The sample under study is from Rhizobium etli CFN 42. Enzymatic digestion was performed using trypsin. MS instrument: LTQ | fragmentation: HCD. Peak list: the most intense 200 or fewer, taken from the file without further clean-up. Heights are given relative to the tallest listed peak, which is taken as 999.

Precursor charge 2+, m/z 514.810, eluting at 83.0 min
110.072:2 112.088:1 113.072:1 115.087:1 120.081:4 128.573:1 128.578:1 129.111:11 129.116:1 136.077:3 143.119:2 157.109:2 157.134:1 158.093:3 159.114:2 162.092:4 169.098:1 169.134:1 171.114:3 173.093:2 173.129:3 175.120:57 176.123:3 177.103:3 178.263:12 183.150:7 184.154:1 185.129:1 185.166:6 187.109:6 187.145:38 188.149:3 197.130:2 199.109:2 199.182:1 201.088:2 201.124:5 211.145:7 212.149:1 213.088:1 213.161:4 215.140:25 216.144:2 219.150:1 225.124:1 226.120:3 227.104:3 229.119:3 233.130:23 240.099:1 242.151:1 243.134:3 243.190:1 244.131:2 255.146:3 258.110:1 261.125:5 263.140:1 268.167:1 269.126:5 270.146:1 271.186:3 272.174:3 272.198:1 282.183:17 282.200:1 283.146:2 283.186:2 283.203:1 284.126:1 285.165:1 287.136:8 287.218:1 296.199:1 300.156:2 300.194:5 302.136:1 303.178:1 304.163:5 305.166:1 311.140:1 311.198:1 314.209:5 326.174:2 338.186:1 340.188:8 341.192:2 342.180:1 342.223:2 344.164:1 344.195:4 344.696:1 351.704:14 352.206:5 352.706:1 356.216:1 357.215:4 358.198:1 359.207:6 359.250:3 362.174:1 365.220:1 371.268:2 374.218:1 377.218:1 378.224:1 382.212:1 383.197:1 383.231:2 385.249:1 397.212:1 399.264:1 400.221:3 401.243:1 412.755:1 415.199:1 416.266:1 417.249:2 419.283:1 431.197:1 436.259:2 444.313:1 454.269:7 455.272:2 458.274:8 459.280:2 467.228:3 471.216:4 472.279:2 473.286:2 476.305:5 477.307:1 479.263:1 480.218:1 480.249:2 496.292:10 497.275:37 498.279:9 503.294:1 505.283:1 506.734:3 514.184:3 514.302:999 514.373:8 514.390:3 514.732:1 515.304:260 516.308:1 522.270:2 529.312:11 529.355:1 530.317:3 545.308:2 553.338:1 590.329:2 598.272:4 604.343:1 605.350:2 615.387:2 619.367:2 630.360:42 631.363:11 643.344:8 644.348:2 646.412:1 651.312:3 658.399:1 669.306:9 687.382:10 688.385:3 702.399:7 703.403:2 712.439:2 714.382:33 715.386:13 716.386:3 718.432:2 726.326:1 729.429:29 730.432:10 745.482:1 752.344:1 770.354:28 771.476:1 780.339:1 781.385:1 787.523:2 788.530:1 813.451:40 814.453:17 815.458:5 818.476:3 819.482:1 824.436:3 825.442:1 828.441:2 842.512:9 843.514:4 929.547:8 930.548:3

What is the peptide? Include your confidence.
VSIVTAVSPR (confidence 99%)

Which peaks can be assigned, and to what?
175.120 y1
630.360 y6
729.429 y7
282.183 b3-H2O
529.312 y5
631.363 y6 M+1
730.432 y7 M+1
842.512 y8
458.274 y4
929.547 y9
187.109 b2
359.207 y3
300.194 b3
314.209 internal IVT
843.514 y8 M+1
255.146 y2-NH3
272.174 y2
176.123 y1 M+1
930.548 y9 M+1
530.317 y5 M+1
158.093 y1-NH3
159.114 a2
157.109 y1-H2O
283.186 b3-H2O M+1
459.280 y4 M+1
371.268 a4
112.088 immonium R-NH3
399.264 b4
412.755 y8-H2O++
296.199 internal IVT-H2O
365.220 y7++
169.098 b2-H2O
553.338 b6-H2O
356.216 y7-H2O++
385.249 internal IVTA
401.243 internal SIVT
272.198 a3
129.116 immonium R
342.180 y3-NH3

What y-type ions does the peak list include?
y1, y2, y3, y4, y5, y6, y7, y8 and y9.